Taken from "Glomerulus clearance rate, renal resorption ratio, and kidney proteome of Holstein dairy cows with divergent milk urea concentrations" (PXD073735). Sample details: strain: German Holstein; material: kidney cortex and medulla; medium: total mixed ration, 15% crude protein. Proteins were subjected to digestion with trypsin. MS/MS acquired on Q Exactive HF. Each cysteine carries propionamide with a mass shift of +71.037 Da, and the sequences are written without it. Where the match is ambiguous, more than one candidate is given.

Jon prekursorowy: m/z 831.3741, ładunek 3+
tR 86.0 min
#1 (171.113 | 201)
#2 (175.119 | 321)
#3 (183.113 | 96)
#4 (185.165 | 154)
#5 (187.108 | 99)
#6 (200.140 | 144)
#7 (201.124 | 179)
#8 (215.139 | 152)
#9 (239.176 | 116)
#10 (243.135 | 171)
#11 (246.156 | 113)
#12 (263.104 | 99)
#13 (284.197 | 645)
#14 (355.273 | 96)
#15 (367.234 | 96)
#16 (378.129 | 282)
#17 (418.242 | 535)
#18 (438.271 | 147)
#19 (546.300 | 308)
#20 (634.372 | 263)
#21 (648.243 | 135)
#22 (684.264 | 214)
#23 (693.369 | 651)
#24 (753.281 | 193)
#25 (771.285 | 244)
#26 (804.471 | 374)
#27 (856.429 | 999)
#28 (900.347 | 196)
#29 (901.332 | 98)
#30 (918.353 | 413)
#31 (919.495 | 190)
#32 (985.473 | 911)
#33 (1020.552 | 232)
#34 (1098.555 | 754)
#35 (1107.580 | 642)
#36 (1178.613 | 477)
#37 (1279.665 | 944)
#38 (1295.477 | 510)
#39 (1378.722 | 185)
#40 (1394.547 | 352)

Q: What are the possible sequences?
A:
  DHSESQSFFDDVLEYFQGSVR: very strong, 99%

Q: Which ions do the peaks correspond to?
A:
y_1 175.119
SV internal 187.108
LE-CO internal 215.139
LE internal 243.135
FD internal 263.104
FDD internal 378.129
y_4 418.242
y_5 546.300
b_11(2+) 648.243
b_6 684.264
y_6 693.369
b_7-H2O 753.281
b_7 771.285
y_7 856.429
b_8-H2O 900.347
b_8-NH3 901.332
b_8 918.353
y_8 985.473
y_9 1098.555
b_11 1295.477
b_12 1394.547
Likely also present: VALVTASTDGIGFAIAR, 2+, precursor 831.47. Ions: b_2 171.113, y_2 246.156, b_3 284.197, y_8 804.471, y_9 919.495, y_10 1020.552, y_11 1107.580, y_12 1178.613, y_13 1279.665, y_14 1378.722